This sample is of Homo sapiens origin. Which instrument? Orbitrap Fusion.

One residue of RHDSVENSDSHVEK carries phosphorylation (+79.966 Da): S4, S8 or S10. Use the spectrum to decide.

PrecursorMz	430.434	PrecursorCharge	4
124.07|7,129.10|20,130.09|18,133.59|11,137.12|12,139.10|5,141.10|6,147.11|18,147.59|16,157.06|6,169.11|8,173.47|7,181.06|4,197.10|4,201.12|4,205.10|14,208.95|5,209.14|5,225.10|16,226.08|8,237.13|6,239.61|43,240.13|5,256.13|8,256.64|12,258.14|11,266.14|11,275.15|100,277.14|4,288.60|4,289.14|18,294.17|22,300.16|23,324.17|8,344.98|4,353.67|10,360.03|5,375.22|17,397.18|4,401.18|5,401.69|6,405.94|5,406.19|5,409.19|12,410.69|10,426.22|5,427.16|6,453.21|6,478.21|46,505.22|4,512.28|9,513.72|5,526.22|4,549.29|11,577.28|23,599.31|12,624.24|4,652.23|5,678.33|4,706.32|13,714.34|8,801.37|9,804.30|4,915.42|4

Agreement with y7 at 801.37, b6 at 804.30 and y8 at 915.42 is found for S4 but not for S8. Evidence: y5^2+ at 300.16, y5 at 599.31 and y7 at 801.37. Fits S4. Does not fit S10. RHDS[Phospho]VENSDSHVEK, modified at S4.

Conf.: 99%
Identified fragments: y1-H2O 129.10, y1-NH3 130.09, y1 147.11, b2^2+ 147.59, internal SH-CO 197.10, b3^2+ 205.10, internal HV-CO 209.14, internal SH 225.10, internal HV 237.13, b4-H3PO4^2+ 239.61, y4^2+ 256.64, y2-H2O 258.14, b2-NH3 277.14, b4^2+ 288.60, b5-H3PO4^2+ 289.14, b2 294.17, y5^2+ 300.16, internal SHV 324.17, b6-H3PO4^2+ 353.67, y3 375.22, precursor-H3PO4^4+ 405.94, precursor-H3PO4^4+ isotope 406.19, b3 409.19, b7-H3PO4^2+ 410.69, internal SDSH 427.16, internal SHVE 453.21, b4-H3PO4 478.21, y4 512.28, y9-H2O^2+ 513.72, b5-H3PO4 577.28, y5 599.31, b6-H3PO4 706.32, y6 714.34, y7 801.37, b6 804.30, y8 915.42